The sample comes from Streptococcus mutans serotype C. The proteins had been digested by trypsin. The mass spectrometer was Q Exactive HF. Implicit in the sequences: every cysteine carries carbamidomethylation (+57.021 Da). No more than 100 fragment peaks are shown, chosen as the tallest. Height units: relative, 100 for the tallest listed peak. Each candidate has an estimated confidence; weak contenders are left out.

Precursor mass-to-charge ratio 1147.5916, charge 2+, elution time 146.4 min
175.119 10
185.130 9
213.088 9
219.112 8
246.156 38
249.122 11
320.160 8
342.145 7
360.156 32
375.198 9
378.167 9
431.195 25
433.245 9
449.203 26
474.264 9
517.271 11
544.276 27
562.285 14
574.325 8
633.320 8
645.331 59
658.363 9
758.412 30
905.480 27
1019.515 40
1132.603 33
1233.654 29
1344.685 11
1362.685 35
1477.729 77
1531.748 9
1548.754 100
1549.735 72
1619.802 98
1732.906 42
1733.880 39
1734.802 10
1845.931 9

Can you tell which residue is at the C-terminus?
R = arginine.

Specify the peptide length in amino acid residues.
The peptide is 21 residues long.

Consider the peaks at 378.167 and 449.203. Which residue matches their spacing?
The gap equals 71.036 and corresponds to alanine (A), which has a residue mass of 71.037.

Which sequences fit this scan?
ETFALLAADETLNFIGNVEAR (confidence 99%)

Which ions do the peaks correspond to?
175.119: y1
185.130: int. AL
213.088: b2-H2O
219.112: int. FA
246.156: y2
249.122: int. TF
320.160: int. TFA
360.156: b3-H2O
375.198: y3
378.167: b3
431.195: b4-H2O
433.245: int. TFAL
449.203: b4
474.264: y4
544.276: b5-H2O
562.285: b5
645.331: y6
758.412: y7
905.480: y8
1019.515: y9
1132.603: y10
1233.654: y11
1344.685: y12-H2O
1362.685: y12
1477.729: y13
1531.748: y14-NH3
1548.754: y14
1619.802: y15
1732.906: y16

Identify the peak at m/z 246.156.
The ion y2 gives the peak at m/z 246.156; it corresponds to the last 2 residues (AR), charge 1+.

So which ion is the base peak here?
The m/z 1548.754 peak is y14, meaning the last 14 residues (ADETLNFIGNVEAR), charge 1+.

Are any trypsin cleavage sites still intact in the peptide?
None were missed.